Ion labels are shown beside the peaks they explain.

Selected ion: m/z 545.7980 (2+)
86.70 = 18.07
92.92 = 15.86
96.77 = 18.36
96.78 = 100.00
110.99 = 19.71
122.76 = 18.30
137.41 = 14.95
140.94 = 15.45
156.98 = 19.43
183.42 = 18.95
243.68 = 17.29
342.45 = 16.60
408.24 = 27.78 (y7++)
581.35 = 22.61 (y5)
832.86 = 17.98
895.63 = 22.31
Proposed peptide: QFPHHAVVR
Est. probability: 90%
Modifications: none | Monoisotopic mass: 1089.5832 Da | Protein match: Aldose 1-epimerase (galM, P39840) | Location: 138-146 | Protein's organism: Bacillus subtilis | Observed mass: 1089.581 Da | Residues whose order the peaks leave open: Q1-F2, P3-H4, H5-R9

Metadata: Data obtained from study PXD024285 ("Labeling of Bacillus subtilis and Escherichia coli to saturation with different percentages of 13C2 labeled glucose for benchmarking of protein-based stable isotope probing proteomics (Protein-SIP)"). The study covers Escherichia coli and Bacillus subtilis subsp. subtilis 6051-HGW. Sample conditions: strain: ATCC 6051; material: cells; medium: Bacillus minimal medium with glucose; treatment: glucose-2-13C labeling; dose: 0% 13C2 glucose (natural abundance). Proteolysis: trypsin. Spectra were recorded on Q Exactive Plus using HCD fragmentation.